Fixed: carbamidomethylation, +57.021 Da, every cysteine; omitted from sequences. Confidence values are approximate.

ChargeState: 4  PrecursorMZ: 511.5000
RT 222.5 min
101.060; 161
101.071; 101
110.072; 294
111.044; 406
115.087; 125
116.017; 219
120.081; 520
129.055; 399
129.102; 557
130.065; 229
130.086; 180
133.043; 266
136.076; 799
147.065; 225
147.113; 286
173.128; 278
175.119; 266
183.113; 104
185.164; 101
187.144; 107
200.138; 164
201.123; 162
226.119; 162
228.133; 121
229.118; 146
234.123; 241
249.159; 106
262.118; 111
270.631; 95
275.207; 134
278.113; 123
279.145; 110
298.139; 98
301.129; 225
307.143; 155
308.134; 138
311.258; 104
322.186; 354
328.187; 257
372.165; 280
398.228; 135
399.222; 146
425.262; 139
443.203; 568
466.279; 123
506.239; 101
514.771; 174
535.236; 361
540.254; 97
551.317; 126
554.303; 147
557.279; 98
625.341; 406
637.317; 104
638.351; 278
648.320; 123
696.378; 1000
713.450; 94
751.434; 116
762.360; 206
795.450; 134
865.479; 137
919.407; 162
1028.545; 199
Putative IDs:
* YHAAPCNSIYNISFEKK via the M+1 peak | highly likely
Intensity explained: 38% | Bond coverage: 11 of 16 | Protein match: Zona pellucida-binding protein 1 (ZPBP, Q9BS86) | Residues: 177-193 | Protein's organism: Homo sapiens | Observed mass: 2041.971 Da (M+1 peak)
Peak labels: 110.072 imm. H, 120.081 imm. F, 129.102 y(1)-H2O, 130.086 y(1)-NH3, 133.043 imm. C(cam), 136.076 imm. Y, 147.113 y(1), 270.631 b(5) 2+, 275.207 y(2), 301.129 b(2), 372.165 b(3), 443.203 b(4), 514.771 y(8) 2+, 540.254 b(5), 551.317 y(4), 638.351 y(5), 751.434 y(6), 865.479 y(7), 1028.545 y(8)

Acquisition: The sample was prepared from Homo sapiens. Digested with trypsin. Fragmented by HCD.